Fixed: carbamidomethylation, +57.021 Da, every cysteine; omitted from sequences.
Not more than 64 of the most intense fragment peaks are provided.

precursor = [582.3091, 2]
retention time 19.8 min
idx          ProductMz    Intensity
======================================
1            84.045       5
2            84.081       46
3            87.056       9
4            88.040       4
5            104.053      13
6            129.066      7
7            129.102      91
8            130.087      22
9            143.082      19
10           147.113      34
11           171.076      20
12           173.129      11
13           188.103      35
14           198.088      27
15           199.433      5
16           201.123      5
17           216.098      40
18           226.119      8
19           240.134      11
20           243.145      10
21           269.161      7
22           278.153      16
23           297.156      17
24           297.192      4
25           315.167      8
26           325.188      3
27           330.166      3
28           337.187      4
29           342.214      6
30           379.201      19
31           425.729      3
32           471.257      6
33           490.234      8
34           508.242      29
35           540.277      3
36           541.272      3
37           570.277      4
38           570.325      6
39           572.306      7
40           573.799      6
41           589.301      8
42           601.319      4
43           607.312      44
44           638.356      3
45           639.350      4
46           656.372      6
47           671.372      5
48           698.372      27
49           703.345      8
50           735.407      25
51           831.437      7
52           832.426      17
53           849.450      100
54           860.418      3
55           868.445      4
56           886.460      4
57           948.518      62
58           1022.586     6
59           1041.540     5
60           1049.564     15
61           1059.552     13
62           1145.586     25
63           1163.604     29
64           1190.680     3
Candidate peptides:
1. NTVNKVETMK - confident
PTMs: none; Chemical formula: C48H86N14O17S; Calculated monoisotopic mass: 1162.6016 Da; Precursor mass error: +1.8 ppm; Backbone bonds with an ion: 9 of 9; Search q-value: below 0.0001; Precursor neutral mass: 1162.604 Da
Fragment assignments: 84.045 imm E-H2O | 84.081 imm K-NH3 | 87.056 a1 | 104.053 imm M | 129.102 y1-H2O | 130.087 y1-NH3 | 147.113 y1 | 173.129 int TV-CO | 188.103 a2 | 198.088 b2-H2O | 201.123 int TV | 216.098 b2 | 243.145 int NK | 278.153 y2 | 297.156 b3-H2O | 315.167 b3 | 330.166 int VET | 342.214 int VNK | 379.201 y3 | 471.257 int NKVE | 490.234 y4-H2O | 508.242 y4 | 540.277 b5-NH3 | 573.799 p-NH3(2+) | 589.301 y5-H2O | 607.312 y5 | 638.356 b6-H2O | 639.350 b6-NH3 | 656.372 b6 | 735.407 y6 | 831.437 y7-H2O | 832.426 y7-NH3 | 849.450 y7 | 868.445 b8-H2O | 886.460 b8 | 948.518 y8 | 1049.564 y9 | 1163.604 p

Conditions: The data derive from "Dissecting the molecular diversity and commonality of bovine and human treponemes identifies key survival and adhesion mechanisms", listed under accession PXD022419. Recorded for this sample: organism: Treponema phagedenis; material: cell pellet. Cleaved with trypsin. These spectra were measured on Q Exactive.